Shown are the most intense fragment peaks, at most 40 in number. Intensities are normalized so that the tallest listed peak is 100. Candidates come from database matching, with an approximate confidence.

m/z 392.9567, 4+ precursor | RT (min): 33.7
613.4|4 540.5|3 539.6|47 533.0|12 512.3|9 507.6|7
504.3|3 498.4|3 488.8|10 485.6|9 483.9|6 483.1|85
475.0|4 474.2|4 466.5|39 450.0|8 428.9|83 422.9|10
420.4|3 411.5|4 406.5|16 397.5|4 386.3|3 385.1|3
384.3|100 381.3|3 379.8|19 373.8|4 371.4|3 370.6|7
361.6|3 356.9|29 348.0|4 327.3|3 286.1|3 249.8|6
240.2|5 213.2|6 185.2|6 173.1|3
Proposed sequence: DGINRDSVVDTIHK (confidence 0.99)
Modified residues: none; Molecular formula: C65H109N21O24; Calculated mass: 1567.7954 Da; Precursor error: +1.4 ppm; Backbone bonds with an ion: 7 of 13; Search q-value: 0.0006
Ion assignments: 613.4 y5 | 356.9 y6++ | 406.5 y7++ | 450.0 y8++ | 428.9 y11+++ | 466.5 y12+++ | 485.6 y13+++ | 173.1 b2 | 286.1 b3 | 379.8 b7++

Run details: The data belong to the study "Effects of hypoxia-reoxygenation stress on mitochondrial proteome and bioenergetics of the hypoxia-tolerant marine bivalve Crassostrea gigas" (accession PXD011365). This one is from Magallana gigas. The sample: material: gill mitochondria. The proteins underwent trypsin digestion. Fragmentation: CID. Fragment tolerance: 0.5 m/z.